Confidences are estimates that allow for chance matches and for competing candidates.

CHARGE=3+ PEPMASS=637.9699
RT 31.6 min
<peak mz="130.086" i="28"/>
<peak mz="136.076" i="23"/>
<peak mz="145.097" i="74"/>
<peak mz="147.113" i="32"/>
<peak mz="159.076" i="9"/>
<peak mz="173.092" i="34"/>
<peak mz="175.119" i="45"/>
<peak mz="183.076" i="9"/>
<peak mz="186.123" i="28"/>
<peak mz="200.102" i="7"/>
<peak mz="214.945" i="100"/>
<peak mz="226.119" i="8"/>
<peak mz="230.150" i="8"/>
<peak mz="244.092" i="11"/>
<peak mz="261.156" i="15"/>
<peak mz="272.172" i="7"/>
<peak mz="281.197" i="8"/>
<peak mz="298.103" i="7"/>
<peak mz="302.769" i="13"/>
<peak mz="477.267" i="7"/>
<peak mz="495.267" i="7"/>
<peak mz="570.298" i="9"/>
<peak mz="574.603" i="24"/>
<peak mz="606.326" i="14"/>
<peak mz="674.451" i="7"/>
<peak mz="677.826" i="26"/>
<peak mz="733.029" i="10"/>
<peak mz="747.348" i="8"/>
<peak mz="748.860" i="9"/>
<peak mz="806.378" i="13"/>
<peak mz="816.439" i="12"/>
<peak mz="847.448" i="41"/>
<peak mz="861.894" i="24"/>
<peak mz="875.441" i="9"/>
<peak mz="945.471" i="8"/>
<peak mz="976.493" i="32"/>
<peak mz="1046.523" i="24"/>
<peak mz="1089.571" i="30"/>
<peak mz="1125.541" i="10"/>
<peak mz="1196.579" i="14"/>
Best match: TAQDAASAASYKDEELNK, probability 0.99
Mods: none
Chemical formula: C79H126N22O33
Theoretical neutral mass: 1910.8858 Da
Mass error: +1.1 ppm
Intensity explained: 40%
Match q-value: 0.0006
Order taken from the database: T1-A2, S7-A8, S10-Y11, D13-L16
Fragment matches:
a2: 145.097
b2: 173.092
y1: 147.113
y1-17: 130.086
y12(2+): 677.826
y16-17(2+): 861.894
imm(Y): 136.076
y2: 261.156
y10: 1196.579
y15(2+): 806.378
y9: 1125.541
y14(2+): 748.860
y7: 875.441
y6: 747.348

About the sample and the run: The peptides come from proteins digested with trypsin. Note that the instrument was Q Exactive.